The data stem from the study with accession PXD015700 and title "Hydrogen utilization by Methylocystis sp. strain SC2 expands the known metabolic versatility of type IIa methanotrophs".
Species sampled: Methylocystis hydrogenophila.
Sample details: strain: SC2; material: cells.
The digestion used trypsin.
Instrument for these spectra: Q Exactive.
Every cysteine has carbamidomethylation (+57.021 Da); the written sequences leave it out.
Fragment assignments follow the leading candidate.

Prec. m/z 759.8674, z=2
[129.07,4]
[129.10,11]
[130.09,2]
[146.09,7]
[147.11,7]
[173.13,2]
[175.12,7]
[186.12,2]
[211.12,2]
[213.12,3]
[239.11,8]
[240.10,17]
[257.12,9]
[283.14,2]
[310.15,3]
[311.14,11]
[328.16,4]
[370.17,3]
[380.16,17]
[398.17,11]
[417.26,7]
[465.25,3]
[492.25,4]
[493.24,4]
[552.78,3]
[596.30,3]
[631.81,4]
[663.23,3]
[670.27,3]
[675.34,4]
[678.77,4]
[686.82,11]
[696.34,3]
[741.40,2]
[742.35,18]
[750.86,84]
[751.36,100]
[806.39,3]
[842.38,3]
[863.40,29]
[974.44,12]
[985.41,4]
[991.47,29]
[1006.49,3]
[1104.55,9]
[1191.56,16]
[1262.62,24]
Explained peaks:
* 147.11 = y1+
* 417.26 = y3+
* 675.34 = y5+
* 806.39 = y6+
* 863.40 = y7+
* 991.47 = y8+
* 1104.55 = y9+
* 552.78 = y9++
* 596.30 = y10++
* 1262.62 = y11+
* 631.81 = y11++
* 257.12 = b2+
* 328.16 = b3+
* 686.82 = b12++
* 129.10 = y1-H2O+
* 130.09 = y1-NH3+
* 974.44 = y8-NH3+
* 239.11 = b2-H2O+
* 240.10 = b2-NH3+
* 310.15 = b3-H2O+
* 311.14 = b3-NH3+
* 398.17 = b4-NH3+
* 696.34 = b7-NH3+
* 750.86 = prec-H2O++
* 751.36 = prec-NH3++
Best hit: QQASIQGMEERNK (confidence 99%)
Mass error: -3.5 ppm; Intensity explained: 77%; Backbone bonds with an ion: 9 of 12; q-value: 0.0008